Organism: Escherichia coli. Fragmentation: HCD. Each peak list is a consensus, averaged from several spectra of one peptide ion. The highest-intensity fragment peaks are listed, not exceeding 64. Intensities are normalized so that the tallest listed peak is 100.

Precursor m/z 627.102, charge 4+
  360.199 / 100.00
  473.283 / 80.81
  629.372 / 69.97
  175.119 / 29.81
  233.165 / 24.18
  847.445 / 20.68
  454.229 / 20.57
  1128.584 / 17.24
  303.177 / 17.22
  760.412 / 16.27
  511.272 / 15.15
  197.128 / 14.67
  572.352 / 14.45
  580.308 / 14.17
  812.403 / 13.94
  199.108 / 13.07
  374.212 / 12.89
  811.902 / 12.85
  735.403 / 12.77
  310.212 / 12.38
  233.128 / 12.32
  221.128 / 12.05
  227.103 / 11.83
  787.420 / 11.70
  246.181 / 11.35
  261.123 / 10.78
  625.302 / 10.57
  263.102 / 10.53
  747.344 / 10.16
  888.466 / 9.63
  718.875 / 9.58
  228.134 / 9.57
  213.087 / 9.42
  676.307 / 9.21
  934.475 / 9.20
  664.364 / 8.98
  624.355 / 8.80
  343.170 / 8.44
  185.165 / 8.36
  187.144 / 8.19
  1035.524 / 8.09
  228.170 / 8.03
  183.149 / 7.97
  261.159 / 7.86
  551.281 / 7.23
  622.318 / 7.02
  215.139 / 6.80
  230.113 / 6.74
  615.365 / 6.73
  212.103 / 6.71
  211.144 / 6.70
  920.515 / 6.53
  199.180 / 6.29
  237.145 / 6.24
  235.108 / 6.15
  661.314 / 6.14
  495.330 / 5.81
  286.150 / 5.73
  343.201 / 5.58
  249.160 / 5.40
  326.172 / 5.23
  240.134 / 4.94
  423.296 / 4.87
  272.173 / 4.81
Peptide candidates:
1) LPDQPLAGKPVLIQTSSMGVIGGAR (confident)
Modifications: none | Matched intensity: 62% | Bond coverage: 18 of 24 | Residues whose order the peaks leave open: L1-P2, G8-K9, P10-L12, I13-Q14, G23-A24
Explained peaks:
  360.199 / 100.00 = y4
  473.283 / 80.81 = y5
  629.372 / 69.97 = y7
  175.119 / 29.81 = y1
  233.165 / 24.18 = unknown
  847.445 / 20.68 = y9
  454.229 / 20.57 = b4
  1128.584 / 17.24 = unknown
  303.177 / 17.22 = y3
  760.412 / 16.27 = y8
  511.272 / 15.15 = unknown
  197.128 / 14.67 = PV internal
  572.352 / 14.45 = y6
  580.308 / 14.17 = unknown
  812.403 / 13.94 = unknown
  199.108 / 13.07 = unknown
  374.212 / 12.89 = unknown
  811.902 / 12.85 = unknown
  735.403 / 12.77 = b7
  310.212 / 12.38 = PVL internal
  233.128 / 12.32 = unknown
  221.128 / 12.05 = unknown
  227.103 / 11.83 = unknown
  787.420 / 11.70 = unknown
  246.181 / 11.35 = unknown
  261.123 / 10.78 = unknown
  625.302 / 10.57 = unknown
  263.102 / 10.53 = unknown
  747.344 / 10.16 = unknown
  888.466 / 9.63 = unknown
  718.875 / 9.58 = unknown
  228.134 / 9.57 = IGG internal
  213.087 / 9.42 = PD internal
  676.307 / 9.21 = unknown
  934.475 / 9.20 = y10
  664.364 / 8.98 = b6
  624.355 / 8.80 = unknown
  343.170 / 8.44 = y4-NH3
  185.165 / 8.36 = unknown
  187.144 / 8.19 = unknown
  1035.524 / 8.09 = y11
  228.170 / 8.03 = unknown
  183.149 / 7.97 = a2
  261.159 / 7.86 = unknown
  551.281 / 7.23 = b5
  622.318 / 7.02 = PDQPLA internal
  215.139 / 6.80 = unknown
  230.113 / 6.74 = QT internal
  615.365 / 6.73 = b12++
  212.103 / 6.71 = QT-H2O internal
  211.144 / 6.70 = b2
  920.515 / 6.53 = b9
  199.180 / 6.29 = unknown
  237.145 / 6.24 = y5++
  235.108 / 6.15 = unknown
  661.314 / 6.14 = unknown
  495.330 / 5.81 = unknown
  286.150 / 5.73 = y3-NH3
  343.201 / 5.58 = IQT internal
  249.160 / 5.40 = unknown
  326.172 / 5.23 = b3
  240.134 / 4.94 = unknown
  423.296 / 4.87 = PVLI internal
  272.173 / 4.81 = unknown